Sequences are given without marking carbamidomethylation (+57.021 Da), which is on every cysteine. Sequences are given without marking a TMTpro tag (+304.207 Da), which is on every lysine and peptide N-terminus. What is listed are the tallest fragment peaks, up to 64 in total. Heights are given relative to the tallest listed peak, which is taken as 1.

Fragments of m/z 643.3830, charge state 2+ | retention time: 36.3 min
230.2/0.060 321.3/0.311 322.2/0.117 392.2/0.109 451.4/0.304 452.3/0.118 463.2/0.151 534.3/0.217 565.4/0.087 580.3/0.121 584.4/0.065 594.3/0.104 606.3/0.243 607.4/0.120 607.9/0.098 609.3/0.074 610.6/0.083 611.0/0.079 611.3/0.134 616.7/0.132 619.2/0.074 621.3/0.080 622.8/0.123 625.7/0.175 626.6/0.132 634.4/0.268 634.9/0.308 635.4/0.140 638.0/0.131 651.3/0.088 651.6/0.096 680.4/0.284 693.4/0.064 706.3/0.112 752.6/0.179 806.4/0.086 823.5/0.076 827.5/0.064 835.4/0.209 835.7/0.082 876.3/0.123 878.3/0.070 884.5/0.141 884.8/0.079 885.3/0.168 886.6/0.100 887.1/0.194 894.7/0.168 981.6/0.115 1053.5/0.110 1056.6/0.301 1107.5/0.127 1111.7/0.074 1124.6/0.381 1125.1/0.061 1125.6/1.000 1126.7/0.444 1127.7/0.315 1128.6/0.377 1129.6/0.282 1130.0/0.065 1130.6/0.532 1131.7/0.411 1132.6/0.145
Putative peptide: SAATAEK
Assignment confidence: high
Could also be: none in contention
Mods: only the fixed ones
Formula: C43[13C]14H98N10[15N]4O18
Monoisotopic mass: 1284.7535 Da
Precursor mass error: -1.6 ppm
Bonds covered: 6 of 6
Precursor neutral mass: 1284.751 Da
Order taken from the database: none
Fragment annotation:
230.2/0.060(unassigned) 321.3/0.311(unassigned) 322.2/0.117(unassigned) 392.2/0.109(b1) 451.4/0.304(y1) 452.3/0.118(y1 13C) 463.2/0.151(b2) 534.3/0.217(b3) 565.4/0.087(unassigned) 580.3/0.121(y2) 584.4/0.065(unassigned) 594.3/0.104(unassigned) 606.3/0.243(unassigned) 607.4/0.120(unassigned) 607.9/0.098(unassigned) 609.3/0.074(unassigned) 610.6/0.083(unassigned) 611.0/0.079(unassigned) 611.3/0.134(unassigned) 616.7/0.132(unassigned) 619.2/0.074(unassigned) 621.3/0.080(unassigned) 622.8/0.123(unassigned) 625.7/0.175(unassigned) 626.6/0.132(unassigned) 634.4/0.268(unassigned) 634.9/0.308(unassigned) 635.4/0.140(unassigned) 638.0/0.131(unassigned) 651.3/0.088(unassigned) 651.6/0.096(y3) 680.4/0.284(unassigned) 693.4/0.064(unassigned) 706.3/0.112(b5) 752.6/0.179(y4) 806.4/0.086(y5-NH3) 823.5/0.076(y5) 827.5/0.064(unassigned) 835.4/0.209(b6) 835.7/0.082(unassigned) 876.3/0.123(unassigned) 878.3/0.070(unassigned) 884.5/0.141(unassigned) 884.8/0.079(unassigned) 885.3/0.168(unassigned) 886.6/0.100(unassigned) 887.1/0.194(unassigned) 894.7/0.168(y6) 981.6/0.115(unassigned) 1053.5/0.110(unassigned) 1056.6/0.301(unassigned) 1107.5/0.127(unassigned) 1111.7/0.074(unassigned) 1124.6/0.381(unassigned) 1125.1/0.061(unassigned) 1125.6/1.000(unassigned) 1126.7/0.444(unassigned) 1127.7/0.315(unassigned) 1128.6/0.377(unassigned) 1129.6/0.282(unassigned) 1130.0/0.065(unassigned) 1130.6/0.532(unassigned) 1131.7/0.411(unassigned) 1132.6/0.145(unassigned)

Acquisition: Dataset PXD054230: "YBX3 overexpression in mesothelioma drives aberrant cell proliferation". The biological material was derived from Homo sapiens. Conditions of this sample: material: cultured cells; mixed conditions: mesothelioma patient-derived cell lines 7T, 8T, 13T and healthy primary control cells. The sample was digested using trypsin. The spectra come from Orbitrap Fusion Lumos, and fragmentation was by CID. MS2 resolution: low (0.5 m/z tolerance).